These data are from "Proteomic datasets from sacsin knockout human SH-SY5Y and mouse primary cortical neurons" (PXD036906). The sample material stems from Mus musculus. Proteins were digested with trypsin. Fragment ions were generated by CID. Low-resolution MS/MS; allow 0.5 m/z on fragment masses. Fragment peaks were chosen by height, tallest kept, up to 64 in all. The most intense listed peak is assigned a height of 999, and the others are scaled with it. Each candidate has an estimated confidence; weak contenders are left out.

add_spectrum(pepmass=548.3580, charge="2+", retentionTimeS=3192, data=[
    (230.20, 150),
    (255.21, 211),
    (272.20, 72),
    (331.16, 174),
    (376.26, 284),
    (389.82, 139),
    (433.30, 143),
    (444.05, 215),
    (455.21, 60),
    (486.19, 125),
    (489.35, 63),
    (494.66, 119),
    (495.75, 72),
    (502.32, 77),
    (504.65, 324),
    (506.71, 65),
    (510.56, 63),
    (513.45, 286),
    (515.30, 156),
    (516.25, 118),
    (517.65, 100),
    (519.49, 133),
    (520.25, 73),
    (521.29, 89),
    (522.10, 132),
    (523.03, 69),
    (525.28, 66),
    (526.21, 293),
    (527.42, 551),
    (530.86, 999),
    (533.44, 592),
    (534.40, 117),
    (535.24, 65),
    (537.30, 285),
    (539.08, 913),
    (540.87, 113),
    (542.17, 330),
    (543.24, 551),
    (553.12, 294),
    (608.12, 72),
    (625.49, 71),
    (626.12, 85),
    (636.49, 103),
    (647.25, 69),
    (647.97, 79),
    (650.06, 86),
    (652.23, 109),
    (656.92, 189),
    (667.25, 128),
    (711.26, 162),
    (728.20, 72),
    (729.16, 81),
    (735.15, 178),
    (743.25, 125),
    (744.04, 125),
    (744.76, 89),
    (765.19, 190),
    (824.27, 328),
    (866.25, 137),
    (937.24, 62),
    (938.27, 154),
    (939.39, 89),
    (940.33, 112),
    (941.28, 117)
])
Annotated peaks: {"272.20": "y2", "553.12": "y5", "652.23": "y6", "765.19": "y7", "331.16": "b1", "444.05": "b2", "543.24": "b3", "711.26": "b5", "824.27": "b6", "525.28": "b3-H2O", "515.30": "a3", "539.08": "prec-H2O^2"}
Top candidate: (+229.16)-TLVPAIPR
Reliability: probable, 95%
Theoretical neutral mass: 1094.7015 Da | Error: -0.0 ppm | Intensity explained: 28% | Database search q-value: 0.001 | Protein: Serine/threonine-protein kinase ULK1 (Ulk1, O70405) | Location: 238-245 | Protein's organism: Mus musculus | Measured neutral mass: 1094.701 Da | Order not fixed by the main ion series: P4-A5, P7-R8